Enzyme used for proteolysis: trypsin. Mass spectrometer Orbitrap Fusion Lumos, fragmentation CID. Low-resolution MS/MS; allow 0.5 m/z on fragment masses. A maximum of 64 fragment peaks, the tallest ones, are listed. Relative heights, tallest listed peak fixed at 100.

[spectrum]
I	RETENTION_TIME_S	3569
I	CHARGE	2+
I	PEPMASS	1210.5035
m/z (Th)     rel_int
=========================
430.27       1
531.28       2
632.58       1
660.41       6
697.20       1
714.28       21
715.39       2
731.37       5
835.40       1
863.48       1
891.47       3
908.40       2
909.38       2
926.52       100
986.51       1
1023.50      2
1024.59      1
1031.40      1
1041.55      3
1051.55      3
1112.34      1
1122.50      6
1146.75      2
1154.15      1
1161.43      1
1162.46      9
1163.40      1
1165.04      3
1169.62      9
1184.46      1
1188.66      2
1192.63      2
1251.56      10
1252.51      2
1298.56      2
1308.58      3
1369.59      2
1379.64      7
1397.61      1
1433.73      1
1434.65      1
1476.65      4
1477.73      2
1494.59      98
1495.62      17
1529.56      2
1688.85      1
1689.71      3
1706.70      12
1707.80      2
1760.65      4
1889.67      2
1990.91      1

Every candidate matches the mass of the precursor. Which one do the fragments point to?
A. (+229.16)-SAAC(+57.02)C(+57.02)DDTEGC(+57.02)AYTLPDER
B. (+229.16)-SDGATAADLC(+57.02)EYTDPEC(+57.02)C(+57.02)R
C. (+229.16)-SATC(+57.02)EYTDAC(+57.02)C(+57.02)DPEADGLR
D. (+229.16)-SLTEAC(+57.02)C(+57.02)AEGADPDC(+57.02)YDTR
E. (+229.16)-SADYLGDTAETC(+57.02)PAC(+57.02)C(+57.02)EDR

Candidate D: (+229.16)-SLTEAC(+57.02)C(+57.02)AEGADPDC(+57.02)YDTR.

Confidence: 99%
Peak annotations: 430.27 b2, 660.41 b4, 714.28 y5, 715.39 y5 M+1, 731.37 b5, 891.47 b6, 908.40 y7-H2O, 926.52 y7, 1041.55 y8, 1051.55 b7, 1122.50 b8, 1169.62 y10, 1251.56 b9, 1252.51 b9 M+1, 1298.56 y11, 1308.58 b10, 1379.64 b11, 1476.65 b12-H2O, 1477.73 b12-H2O M+1, 1494.59 b12, 1495.62 b12 M+1, 1706.70 b14, 1707.80 b14 M+1, 1760.65 y15